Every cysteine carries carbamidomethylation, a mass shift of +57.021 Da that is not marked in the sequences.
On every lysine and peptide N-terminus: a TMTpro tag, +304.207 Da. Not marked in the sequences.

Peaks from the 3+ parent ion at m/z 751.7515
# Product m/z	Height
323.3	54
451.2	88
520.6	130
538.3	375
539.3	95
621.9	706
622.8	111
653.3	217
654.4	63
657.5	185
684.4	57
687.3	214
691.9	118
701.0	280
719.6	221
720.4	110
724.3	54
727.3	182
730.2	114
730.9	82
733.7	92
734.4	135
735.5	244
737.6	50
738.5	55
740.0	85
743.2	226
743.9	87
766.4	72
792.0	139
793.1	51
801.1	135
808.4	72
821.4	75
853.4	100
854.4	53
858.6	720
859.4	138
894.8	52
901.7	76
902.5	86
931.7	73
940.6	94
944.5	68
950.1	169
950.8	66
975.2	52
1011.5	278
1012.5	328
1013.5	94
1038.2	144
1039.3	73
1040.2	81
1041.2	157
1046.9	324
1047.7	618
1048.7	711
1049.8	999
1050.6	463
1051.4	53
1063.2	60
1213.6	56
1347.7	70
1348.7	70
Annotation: 451.2: y1 | 538.3: y2 | 653.3: y3 | 766.4: y4 | 853.4: y5 | 940.6: y6 | 1011.5: y7 | 1213.6: y9 | 931.7: y12++ | 520.6: b4++ | 621.9: b6++ | 657.5: b7++ | 701.0: b8++ | 801.1: b10++ | 858.6: b11++ | 691.9: b8-H2O++ | 735.5: b9-H2O++ | 792.0: b10-H2O++ | 1012.5: a4 | 539.3: y2 13C | 654.4: y3 13C | 854.4: y5 13C
Matches:
#1 SKSESDASSLDSK: firm
PTMs: only the fixed ones
Chemical formula: C76[13C]21H164N18[15N]6O35
Theoretical neutral mass: 2252.2318 Da
Precursor mass error: +0.4 ppm
Share of listed intensity explained: 40%
Bonds covered: 9 of 12
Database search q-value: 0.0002
Protein match: Ankyrin-2 (ANK2, Q01484)
Measured neutral mass: 2252.233 Da

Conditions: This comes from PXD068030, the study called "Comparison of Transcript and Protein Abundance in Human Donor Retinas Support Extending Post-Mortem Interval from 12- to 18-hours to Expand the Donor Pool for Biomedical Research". The biological source of the sample is Homo sapiens. Conditions of this sample: material: retina (macular punch inferior to fovea); mixed in multiplex: post-mortem interval 12 h and 18 h, 7 donors; fraction: high pH fraction 24% acetonitrile. Protein digestion was performed with trypsin. Which instrument and fragmentation? Orbitrap Eclipse and CID. Fragments were measured at unit resolution, so match them within 0.5 m/z.